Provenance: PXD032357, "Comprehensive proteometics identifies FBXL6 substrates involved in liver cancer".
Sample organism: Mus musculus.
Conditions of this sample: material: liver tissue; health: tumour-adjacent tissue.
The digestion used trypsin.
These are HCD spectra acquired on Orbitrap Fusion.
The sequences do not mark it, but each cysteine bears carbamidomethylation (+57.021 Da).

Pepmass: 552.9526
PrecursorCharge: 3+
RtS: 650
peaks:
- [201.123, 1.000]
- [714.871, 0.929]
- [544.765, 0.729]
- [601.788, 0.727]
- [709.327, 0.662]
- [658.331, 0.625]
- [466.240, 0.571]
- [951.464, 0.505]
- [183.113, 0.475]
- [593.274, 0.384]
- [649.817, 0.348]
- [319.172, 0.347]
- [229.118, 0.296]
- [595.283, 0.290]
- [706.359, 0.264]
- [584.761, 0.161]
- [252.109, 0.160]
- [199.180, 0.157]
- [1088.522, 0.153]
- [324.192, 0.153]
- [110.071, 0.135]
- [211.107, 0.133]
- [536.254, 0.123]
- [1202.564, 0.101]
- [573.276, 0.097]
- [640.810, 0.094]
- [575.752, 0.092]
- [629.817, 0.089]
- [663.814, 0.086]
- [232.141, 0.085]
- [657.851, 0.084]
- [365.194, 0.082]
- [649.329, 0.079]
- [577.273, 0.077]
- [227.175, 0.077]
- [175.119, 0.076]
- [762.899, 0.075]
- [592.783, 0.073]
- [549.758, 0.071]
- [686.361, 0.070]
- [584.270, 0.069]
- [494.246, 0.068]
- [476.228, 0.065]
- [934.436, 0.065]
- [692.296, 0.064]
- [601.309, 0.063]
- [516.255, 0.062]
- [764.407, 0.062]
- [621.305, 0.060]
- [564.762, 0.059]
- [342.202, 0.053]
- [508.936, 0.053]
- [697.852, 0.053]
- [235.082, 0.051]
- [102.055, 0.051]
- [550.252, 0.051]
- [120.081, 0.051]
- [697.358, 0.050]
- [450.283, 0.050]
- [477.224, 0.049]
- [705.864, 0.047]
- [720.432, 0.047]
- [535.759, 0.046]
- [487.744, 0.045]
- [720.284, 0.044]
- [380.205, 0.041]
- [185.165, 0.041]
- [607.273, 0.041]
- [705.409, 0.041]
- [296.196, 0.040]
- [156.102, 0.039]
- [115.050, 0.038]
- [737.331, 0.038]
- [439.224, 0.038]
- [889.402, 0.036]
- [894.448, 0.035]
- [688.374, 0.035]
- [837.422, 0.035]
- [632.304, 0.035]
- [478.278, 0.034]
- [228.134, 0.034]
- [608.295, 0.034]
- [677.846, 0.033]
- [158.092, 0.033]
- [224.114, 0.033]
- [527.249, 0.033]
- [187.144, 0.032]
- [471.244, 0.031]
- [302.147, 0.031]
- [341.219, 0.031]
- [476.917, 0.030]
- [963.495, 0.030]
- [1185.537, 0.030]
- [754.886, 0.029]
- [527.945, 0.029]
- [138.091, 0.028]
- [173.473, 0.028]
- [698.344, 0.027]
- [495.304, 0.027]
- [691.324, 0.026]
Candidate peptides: {"EVLLNHK[GG]NEFSGR": "confident, 99%"}
Elemental formula: C71H113N23O23
Mass error: -1.2 ppm
Intensity explained: 77%
Bonds covered: 12 of 12
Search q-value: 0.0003
Source protein: Cytochrome P450 2E1 (Cyp2e1, Q05421)
Organism: Mus musculus
Order not fixed by the main ion series: none
Peak identities: 102.055 is a1+, 110.071 is immonium H, 120.081 is immonium F, 158.092 is y1-NH3+, 175.119 is y1+, 199.180 is internal LL-CO, 201.123 is a2+, 211.107 is b2-H2O+, 224.114 is internal NH-CO, 227.175 is internal LL, 228.134 is internal LN, 229.118 is b2+, 232.141 is y2+, 252.109 is internal NH, 302.147 is y3-NH3+, 319.172 is y3+, 324.192 is b3-H2O+, 341.219 is internal LLN, 342.202 is b3+, 365.194 is internal LNH, 380.205 is internal HK[GG], 439.224 is y10+++, 466.240 is y4+, 476.917 is y11+++, 478.278 is internal LLNH, 494.246 is internal NHK[GG], 535.759 is y8-H2O++, 536.254 is y8-NH3++, 544.765 is y8++, 577.273 is y5-H2O+, 592.783 is y9-H2O++, 593.274 is y9-NH3++, 595.283 is y5+, 601.788 is y9++, 649.329 is y10-H2O++, 649.817 is y10-NH3++, 658.331 is y10++, 688.374 is b6-H2O+, 692.296 is y6-NH3+, 705.864 is y11-H2O++, 706.359 is y11-NH3++, 709.327 is y6+, 714.871 is y11++, 764.407 is y12++, 934.436 is y7-NH3+, 951.464 is y7+, 1088.522 is y8+, 1185.537 is y9-NH3+, 1202.564 is y9+